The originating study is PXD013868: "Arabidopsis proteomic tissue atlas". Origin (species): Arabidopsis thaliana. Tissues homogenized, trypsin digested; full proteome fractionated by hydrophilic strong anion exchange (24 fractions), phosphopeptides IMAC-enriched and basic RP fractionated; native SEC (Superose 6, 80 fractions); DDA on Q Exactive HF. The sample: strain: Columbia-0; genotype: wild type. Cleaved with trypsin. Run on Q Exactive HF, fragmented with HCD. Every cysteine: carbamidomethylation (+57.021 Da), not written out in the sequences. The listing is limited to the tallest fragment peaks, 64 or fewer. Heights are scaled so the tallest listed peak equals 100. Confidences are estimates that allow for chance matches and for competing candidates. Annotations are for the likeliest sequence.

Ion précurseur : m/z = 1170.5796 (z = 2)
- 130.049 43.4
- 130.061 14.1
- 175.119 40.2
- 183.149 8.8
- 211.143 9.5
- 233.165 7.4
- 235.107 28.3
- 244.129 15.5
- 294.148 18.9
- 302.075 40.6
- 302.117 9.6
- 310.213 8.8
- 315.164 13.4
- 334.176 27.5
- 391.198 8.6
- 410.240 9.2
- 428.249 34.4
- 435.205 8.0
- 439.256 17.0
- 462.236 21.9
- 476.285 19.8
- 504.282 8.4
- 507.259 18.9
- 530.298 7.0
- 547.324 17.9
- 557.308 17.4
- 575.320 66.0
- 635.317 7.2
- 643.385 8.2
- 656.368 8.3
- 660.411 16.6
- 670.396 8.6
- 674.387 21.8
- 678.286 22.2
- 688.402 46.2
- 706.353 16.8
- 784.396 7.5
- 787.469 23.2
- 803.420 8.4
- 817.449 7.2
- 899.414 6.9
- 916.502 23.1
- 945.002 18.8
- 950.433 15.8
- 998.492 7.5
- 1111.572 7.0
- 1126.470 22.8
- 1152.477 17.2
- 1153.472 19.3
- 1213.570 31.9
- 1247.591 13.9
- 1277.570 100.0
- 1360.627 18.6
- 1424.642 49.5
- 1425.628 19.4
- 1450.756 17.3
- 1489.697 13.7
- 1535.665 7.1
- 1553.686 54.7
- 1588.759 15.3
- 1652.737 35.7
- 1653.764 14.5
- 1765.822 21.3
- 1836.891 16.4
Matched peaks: y2 at 294.148 | y4 at 507.259 | y5 at 635.317 | y6 at 706.353 | y8 at 950.433 | y11 at 1277.570 | y12 at 1424.642 | y13 at 1553.686 | y14 at 1652.737 | y15 at 1765.822 | y16 at 1836.891 | b5 at 504.282 | b6 at 575.320 | b7 at 688.402 | b8 at 787.469 | b9 at 916.502 | y11-CH4SO at 1213.570 | y13-H2O at 1535.665 | b6-H2O at 557.308 | b7-H2O at 670.396 | a2 at 233.165 | a5 at 476.285 | a6 at 547.324 | a7 at 660.411 | int FS at 235.107 | int SGV at 244.129 | int SGVA at 315.164 | int FSGV at 391.198
Shortlist: {"IFSGVALVEFPTEEDAQNVM(ox)K": "confident"}
Modifications: oxidation on M20; Formula: C104H162N24O35S; Theoretical neutral mass: 2339.1355 Da; Precursor mass error: +3.9 ppm; Cleavages seen: 11 of 20; Stretches of unproven order: I1-V5, P11-E13, E14-D15, N18-V19, M20-K21